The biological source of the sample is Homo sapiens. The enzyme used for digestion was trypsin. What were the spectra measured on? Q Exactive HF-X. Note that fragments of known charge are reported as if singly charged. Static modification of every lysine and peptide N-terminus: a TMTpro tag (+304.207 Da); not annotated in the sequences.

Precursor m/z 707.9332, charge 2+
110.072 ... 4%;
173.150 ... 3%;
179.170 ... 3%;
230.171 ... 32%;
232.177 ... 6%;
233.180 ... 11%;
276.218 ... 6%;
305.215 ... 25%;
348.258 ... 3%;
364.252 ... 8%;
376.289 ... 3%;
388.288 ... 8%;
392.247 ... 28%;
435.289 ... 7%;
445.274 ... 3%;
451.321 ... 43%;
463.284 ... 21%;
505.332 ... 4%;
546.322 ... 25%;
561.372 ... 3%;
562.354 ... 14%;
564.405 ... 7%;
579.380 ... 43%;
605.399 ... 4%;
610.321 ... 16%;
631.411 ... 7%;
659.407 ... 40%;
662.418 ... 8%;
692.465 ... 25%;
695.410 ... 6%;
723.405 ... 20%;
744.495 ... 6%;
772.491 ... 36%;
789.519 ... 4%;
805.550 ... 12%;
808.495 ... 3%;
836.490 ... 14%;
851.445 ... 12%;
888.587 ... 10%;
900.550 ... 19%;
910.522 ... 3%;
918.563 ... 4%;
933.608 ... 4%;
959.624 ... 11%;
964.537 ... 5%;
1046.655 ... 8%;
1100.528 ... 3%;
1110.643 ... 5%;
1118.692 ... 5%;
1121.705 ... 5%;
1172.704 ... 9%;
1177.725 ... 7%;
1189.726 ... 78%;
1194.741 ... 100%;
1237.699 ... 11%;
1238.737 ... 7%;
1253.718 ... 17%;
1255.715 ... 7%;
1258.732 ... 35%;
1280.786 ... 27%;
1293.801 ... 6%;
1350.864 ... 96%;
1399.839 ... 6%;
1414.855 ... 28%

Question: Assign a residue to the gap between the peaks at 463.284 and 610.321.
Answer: With a residue mass of 147.035, methionine (M) with oxidation matches the gap of 147.037.

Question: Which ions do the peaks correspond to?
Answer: y1 +K at 451.321 | y2 +Q at 579.380 | y3 +I at 692.465 | y4 +L at 805.550 | b1 +S at 392.247 | b2 +A at 463.284 | b3 +M(+15.99) at 610.321 | b4 +L at 723.405 | b5 +I at 836.490 | y2-H2O at 561.372 | y2-NH3 at 562.354 | y5-CH4SO at 888.587 | y6-CH4SO at 959.624 | b2-H2O at 445.274 | b3-CH4SO at 546.322 | b4-CH4SO at 659.407 | b5-CH4SO at 772.491 | b6-CH4SO at 900.550 | a1 at 364.252 | a2 at 435.289 | a4 at 695.410 | a5 at 808.495 | precursor at 1414.855 | cleaved tag at 305.215

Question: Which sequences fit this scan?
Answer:
1. SAM(+15.99)LIQK (near certain, 99%)

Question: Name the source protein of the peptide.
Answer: Acetyl-CoA acetyltransferase, mitochondrial (ACAT1, P24752), residues 420 to 426.

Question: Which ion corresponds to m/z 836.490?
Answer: The ion observed at m/z 836.490 is b5. It represents the first 5 residues (SAMLI), charge 1+.

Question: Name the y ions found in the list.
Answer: y1, y2, y3 and y4.